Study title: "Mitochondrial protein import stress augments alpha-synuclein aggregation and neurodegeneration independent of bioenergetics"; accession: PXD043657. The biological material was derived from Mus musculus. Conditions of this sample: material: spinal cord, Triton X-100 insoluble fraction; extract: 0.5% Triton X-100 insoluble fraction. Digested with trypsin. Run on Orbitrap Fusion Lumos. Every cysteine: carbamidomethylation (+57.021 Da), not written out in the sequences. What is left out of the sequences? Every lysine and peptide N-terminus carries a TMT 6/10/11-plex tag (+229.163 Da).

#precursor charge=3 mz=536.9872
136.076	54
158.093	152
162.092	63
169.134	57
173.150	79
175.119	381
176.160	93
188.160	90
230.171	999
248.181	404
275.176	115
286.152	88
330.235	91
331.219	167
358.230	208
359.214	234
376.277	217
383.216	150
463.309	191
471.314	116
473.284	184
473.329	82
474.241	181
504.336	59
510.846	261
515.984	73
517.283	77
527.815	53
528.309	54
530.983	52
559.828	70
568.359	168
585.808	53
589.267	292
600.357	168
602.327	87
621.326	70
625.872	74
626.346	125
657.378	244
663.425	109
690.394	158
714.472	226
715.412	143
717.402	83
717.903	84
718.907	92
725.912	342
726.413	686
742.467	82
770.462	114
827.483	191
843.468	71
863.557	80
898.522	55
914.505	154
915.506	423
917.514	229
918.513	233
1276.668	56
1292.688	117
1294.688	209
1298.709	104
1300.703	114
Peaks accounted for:
230.171	whole tag
589.267	b3
510.846	y5++
359.214	b1
376.277	y1
463.309	y2
474.241	b2
568.359	y6++
331.219	a1
663.425	y4
517.283	b5++
625.872	y7++
530.983	precursor-H2O+++
ID: EDDKSLSK
Estimated confidence: high
Molecular formula: C61[13C]12H124N13[15N]3O23
Calculated mass: 1607.9339 Da
Share of listed intensity explained: 29%
Cleavages seen: 7 of 7
Source protein: Neurofilament heavy polypeptide (Nefh, P19246)
Taxon: Mus musculus
Precursor neutral mass: 1607.940 Da
Probably co-isolated: QIEGLGAR [z=2] - y1 175.119, b2 471.314, y5 473.284, b3 600.357, y6 602.327, b4 657.378, y7 715.412, b5 770.462, b6 827.483, b7 898.522